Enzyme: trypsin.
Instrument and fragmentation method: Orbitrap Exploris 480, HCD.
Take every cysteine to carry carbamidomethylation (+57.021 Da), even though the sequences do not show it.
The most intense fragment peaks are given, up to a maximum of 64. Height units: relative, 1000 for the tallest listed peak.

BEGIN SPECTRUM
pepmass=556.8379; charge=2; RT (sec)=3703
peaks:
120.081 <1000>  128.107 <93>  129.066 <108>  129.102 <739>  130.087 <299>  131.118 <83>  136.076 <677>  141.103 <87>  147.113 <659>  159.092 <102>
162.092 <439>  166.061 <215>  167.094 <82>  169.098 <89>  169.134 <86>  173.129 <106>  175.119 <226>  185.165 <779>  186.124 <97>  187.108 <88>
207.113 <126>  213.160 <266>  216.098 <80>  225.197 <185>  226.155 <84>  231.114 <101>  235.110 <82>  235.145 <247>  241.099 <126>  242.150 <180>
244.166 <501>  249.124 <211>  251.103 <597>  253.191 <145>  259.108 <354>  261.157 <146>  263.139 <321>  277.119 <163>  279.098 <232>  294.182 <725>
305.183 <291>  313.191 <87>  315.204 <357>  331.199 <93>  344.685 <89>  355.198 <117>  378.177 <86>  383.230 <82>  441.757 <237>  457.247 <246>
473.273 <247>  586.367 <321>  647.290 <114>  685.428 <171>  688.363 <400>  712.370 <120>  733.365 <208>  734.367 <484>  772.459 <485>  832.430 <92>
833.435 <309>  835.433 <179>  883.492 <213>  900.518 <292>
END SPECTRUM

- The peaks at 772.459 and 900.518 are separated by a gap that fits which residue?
  They sit 128.059 apart, and that matches glutamine (Q) (residue mass 128.059).

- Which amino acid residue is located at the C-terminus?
  Lysine (K).

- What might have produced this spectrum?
    VLQSVLTQPK - 99%

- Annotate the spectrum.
  a2	185.165
y1-18	129.102
y1	147.113
y2	244.166
y7	772.459
y1-17	130.087
y8	900.518
b2	213.160
y4	473.273
y8-18^2	441.757
y8-17	883.492
y6	685.428
y3-17	355.198
y2-18	226.155